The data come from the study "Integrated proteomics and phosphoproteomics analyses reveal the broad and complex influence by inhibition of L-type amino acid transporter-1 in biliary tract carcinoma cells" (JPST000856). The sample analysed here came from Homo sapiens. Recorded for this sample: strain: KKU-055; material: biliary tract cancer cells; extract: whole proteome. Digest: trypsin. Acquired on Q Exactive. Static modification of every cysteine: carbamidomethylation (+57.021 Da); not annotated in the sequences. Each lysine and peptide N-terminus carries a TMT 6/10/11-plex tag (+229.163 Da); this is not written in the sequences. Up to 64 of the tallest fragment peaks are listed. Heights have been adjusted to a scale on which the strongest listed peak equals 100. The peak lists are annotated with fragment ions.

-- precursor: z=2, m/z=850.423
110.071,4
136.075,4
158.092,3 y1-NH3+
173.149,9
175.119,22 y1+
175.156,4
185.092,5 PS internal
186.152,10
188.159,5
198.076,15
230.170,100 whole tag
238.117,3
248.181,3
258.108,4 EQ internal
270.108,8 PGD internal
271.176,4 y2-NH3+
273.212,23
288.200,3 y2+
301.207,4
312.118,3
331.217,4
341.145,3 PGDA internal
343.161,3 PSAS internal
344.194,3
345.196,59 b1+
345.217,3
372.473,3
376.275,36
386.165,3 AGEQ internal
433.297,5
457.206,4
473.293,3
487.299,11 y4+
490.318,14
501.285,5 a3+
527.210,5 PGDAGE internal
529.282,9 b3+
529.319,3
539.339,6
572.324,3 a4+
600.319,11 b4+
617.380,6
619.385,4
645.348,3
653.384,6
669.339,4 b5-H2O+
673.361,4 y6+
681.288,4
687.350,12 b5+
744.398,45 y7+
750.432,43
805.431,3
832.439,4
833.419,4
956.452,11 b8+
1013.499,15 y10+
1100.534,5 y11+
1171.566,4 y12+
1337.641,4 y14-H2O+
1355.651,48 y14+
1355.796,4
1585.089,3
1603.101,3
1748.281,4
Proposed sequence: DPSASPGDAGEQAIR - 99%
PTMs: only the fixed ones | Share of listed intensity explained: 62% | Backbone bonds with an ion: 9 of 14 | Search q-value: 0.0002 | Stretches of unproven order: P2-S3, P6-D8, G10-E11, Q12-A13